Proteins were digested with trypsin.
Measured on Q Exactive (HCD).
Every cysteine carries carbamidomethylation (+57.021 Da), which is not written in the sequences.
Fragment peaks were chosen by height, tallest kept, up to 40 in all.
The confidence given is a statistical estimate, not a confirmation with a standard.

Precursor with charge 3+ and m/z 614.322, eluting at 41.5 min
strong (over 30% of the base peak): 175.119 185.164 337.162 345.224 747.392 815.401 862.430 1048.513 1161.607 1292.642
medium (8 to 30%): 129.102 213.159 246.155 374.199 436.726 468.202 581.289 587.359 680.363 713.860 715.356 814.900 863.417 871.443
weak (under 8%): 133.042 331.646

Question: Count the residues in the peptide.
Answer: It has 15 residues.

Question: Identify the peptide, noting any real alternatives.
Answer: VIAQHMLSVDCK[+114.0429]VAR - 99%

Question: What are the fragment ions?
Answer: 175.119 is y1, 246.155 is y2, 345.224 is y3, 587.359 is y4, 747.392 is y5, 374.199 is y5(2+), 862.430 is y6, 1048.513 is y8, 1161.607 is y9, 1292.642 is y10, 715.356 is y11(2+), 814.900 is y13(2+), 871.443 is y14(2+), 213.159 is b2, 680.363 is b6, 185.164 is a2, 337.162 is internal AQH, 468.202 is internal AQHM, 133.042 is Imm-C(cam), 815.401 is y13(2+)+i

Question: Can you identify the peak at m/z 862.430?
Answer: m/z 862.430 is due to y6, that is, the last 6 residues (DCKVAR), charge 1+.

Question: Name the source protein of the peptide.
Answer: Breast cancer anti-estrogen resistance protein 3 homolog (Bcar3, Q9QZK2), residues 546 to 560.